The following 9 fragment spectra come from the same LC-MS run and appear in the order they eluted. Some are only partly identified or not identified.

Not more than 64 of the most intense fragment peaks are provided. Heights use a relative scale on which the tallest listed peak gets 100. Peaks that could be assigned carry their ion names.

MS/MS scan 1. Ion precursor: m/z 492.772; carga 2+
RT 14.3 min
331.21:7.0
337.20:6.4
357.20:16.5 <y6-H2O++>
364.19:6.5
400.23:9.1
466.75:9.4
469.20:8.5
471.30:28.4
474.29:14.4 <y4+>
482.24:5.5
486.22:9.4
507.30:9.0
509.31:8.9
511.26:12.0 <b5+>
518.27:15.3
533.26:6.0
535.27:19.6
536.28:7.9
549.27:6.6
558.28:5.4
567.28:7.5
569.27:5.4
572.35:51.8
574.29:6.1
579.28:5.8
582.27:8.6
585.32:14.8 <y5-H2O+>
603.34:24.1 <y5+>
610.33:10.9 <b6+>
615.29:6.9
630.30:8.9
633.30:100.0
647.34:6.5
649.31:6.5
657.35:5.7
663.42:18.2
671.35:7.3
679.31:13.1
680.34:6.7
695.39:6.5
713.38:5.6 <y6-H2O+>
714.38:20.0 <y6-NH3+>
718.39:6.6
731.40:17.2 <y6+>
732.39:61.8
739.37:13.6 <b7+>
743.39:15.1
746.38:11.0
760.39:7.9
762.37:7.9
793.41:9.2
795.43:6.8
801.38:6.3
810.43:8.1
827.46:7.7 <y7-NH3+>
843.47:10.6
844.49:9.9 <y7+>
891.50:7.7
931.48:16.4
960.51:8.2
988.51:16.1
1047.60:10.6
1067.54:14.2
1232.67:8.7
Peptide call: T(-h2o)GLQEVEVK (prob. 90%)

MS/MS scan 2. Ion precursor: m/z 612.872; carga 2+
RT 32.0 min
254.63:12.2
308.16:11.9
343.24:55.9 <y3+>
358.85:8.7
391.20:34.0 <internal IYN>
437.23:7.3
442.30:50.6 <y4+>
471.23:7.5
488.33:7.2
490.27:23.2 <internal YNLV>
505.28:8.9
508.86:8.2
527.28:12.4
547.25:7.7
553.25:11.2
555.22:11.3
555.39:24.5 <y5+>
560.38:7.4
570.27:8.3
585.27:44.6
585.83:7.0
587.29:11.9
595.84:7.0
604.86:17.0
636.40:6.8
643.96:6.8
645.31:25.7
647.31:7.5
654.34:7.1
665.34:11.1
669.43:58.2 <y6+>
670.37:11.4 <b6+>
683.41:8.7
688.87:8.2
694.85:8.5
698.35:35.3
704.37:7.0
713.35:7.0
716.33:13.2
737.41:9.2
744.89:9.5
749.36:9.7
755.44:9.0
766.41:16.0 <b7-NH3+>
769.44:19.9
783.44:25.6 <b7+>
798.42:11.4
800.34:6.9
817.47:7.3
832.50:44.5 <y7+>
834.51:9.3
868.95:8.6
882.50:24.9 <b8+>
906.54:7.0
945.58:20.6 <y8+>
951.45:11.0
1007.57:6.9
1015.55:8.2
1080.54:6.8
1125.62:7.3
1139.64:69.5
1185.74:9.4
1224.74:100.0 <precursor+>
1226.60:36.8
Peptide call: LS(-h2o)PIYNLVPVK (prob. 85%)

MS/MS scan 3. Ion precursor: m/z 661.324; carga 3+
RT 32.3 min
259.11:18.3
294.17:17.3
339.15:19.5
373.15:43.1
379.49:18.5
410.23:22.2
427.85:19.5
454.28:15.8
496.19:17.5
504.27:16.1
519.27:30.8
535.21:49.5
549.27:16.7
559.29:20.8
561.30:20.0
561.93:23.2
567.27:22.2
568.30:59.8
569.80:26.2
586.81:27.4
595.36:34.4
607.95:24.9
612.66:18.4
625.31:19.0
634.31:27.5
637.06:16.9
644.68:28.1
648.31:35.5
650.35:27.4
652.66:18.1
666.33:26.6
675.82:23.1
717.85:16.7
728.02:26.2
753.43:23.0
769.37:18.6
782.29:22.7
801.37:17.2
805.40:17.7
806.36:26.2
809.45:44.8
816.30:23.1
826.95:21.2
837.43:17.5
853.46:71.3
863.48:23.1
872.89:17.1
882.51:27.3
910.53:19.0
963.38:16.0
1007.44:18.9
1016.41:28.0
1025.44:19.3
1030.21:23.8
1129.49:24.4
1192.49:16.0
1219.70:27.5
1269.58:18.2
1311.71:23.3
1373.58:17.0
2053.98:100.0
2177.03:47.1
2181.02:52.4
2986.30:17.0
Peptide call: unidentified

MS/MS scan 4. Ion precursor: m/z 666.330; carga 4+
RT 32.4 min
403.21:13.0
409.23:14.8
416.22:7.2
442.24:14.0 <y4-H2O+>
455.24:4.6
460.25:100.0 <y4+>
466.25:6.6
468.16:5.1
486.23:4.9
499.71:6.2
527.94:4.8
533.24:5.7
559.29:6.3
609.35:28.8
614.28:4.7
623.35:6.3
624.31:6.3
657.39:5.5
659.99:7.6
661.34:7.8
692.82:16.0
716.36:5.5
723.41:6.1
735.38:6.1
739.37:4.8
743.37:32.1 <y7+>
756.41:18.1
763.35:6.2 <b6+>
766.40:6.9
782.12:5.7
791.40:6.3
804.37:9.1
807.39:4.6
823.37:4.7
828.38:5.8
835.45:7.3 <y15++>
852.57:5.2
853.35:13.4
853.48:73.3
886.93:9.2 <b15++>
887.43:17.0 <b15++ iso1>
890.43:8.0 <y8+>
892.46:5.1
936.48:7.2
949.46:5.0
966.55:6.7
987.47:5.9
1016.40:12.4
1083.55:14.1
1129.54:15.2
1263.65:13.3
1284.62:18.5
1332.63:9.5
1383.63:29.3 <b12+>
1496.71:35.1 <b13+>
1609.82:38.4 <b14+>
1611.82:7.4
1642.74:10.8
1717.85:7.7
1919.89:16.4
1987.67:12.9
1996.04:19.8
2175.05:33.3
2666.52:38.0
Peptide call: YVSHFETEGPHVLLYFDS(-h2o)VPTSR (prob. 20%); or YVSHFETEGPHVLLYFD(-h2o)SVPTSR (prob. 15%)

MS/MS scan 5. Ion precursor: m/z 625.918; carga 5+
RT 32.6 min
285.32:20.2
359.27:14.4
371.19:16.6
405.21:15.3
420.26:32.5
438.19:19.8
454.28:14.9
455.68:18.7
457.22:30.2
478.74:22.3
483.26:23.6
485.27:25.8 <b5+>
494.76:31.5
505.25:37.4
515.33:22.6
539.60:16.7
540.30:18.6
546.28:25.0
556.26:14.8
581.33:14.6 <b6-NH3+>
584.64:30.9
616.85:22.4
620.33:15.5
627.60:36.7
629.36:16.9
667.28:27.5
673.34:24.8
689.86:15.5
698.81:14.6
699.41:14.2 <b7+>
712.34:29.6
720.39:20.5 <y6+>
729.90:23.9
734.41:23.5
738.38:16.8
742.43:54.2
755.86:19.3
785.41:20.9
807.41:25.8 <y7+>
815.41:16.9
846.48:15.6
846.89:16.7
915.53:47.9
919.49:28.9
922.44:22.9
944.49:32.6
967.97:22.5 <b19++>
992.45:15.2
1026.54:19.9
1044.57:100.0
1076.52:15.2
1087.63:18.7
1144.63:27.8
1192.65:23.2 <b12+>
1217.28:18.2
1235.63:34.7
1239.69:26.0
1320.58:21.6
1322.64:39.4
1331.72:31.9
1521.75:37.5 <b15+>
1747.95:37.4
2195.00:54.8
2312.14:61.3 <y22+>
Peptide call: KVADALTN(deam)AVAHVDDMPNALSALSDLHAHK (prob. 40%)

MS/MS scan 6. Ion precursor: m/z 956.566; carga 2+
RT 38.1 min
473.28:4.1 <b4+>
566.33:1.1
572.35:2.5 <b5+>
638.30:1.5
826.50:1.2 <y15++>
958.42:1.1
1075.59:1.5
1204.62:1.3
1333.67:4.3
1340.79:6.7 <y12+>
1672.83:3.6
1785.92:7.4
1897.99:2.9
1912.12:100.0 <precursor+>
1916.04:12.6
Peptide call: PYVIVPLKTGLQEVEVK (prob. 60%)

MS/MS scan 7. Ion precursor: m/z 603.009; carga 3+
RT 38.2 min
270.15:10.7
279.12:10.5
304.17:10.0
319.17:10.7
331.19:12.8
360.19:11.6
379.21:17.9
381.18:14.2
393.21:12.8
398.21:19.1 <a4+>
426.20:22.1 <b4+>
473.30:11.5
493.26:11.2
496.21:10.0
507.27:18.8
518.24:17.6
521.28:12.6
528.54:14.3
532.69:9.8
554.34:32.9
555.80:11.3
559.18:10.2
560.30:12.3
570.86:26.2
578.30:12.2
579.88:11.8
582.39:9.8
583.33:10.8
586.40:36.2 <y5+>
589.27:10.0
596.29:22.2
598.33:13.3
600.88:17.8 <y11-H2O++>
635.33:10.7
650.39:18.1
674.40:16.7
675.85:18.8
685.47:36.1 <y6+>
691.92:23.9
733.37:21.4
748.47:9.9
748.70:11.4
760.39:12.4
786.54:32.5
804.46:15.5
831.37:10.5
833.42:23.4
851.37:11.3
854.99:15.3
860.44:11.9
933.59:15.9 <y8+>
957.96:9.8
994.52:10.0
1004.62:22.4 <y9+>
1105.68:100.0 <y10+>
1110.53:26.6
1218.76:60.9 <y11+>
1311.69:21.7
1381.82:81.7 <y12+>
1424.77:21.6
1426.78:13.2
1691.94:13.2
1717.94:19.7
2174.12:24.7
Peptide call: (pyro)-ENSLYLTAFTVIGIRK (prob. 30%)

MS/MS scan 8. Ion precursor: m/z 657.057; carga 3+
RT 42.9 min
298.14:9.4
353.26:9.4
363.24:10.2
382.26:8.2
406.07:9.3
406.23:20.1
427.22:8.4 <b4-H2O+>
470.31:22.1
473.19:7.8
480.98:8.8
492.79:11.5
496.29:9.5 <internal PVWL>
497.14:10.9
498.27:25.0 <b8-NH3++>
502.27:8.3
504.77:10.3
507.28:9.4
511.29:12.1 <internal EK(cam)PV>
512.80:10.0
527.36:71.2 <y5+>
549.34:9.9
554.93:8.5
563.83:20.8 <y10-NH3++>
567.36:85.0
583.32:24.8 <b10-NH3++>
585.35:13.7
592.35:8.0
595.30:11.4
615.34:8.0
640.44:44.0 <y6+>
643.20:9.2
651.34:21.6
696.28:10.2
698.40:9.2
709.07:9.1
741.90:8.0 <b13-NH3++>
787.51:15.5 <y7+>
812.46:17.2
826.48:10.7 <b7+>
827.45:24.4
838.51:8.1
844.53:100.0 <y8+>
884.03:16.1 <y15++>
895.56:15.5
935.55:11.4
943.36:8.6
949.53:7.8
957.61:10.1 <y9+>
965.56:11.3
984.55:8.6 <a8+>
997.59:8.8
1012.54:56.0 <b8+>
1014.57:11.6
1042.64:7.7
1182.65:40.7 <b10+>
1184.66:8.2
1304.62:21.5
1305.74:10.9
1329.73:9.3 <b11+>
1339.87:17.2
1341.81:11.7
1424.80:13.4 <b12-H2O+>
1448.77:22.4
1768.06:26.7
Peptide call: TTIEK(cam)PVWLGFLGPIIK (prob. 30%); or TTIE(cam)KPVWLGFLGPIIK (prob. 5%)

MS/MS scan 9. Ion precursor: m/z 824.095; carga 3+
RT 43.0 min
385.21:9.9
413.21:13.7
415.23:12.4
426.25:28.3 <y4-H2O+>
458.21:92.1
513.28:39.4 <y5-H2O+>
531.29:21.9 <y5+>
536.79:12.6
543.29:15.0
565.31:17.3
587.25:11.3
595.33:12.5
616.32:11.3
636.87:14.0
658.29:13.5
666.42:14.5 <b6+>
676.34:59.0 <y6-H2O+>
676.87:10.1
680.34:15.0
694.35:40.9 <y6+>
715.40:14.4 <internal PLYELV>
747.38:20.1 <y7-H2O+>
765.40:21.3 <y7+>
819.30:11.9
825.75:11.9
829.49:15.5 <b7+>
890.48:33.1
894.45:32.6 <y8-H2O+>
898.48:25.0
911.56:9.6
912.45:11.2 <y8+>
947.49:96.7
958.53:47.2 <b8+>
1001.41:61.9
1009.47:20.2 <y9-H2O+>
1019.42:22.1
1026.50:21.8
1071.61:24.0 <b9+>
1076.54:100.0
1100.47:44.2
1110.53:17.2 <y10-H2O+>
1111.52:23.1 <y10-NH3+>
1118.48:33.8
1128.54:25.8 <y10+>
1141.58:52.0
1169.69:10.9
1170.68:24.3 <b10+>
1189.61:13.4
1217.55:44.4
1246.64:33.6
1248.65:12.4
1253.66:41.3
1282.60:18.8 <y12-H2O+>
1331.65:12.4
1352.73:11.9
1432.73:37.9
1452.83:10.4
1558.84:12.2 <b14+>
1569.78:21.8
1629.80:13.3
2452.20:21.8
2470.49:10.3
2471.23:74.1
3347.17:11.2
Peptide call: VKVEPLYELVTATDFAYSST(-h2o)VR (prob. 15%); or VKVEPLYELVTATDFAYSS(-h2o)TVR (prob. 15%); or VKVEPLYELVTATDFAYS(-h2o)STVR (prob. 5%)

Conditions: This one is from Homo sapiens. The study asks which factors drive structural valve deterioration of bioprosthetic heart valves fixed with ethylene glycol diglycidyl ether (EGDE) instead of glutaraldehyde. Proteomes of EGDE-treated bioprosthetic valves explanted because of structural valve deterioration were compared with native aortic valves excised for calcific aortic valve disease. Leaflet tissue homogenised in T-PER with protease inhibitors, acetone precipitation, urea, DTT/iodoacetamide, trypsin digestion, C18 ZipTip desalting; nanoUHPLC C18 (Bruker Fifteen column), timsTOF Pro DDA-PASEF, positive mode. The proteins were cleaved with trypsin.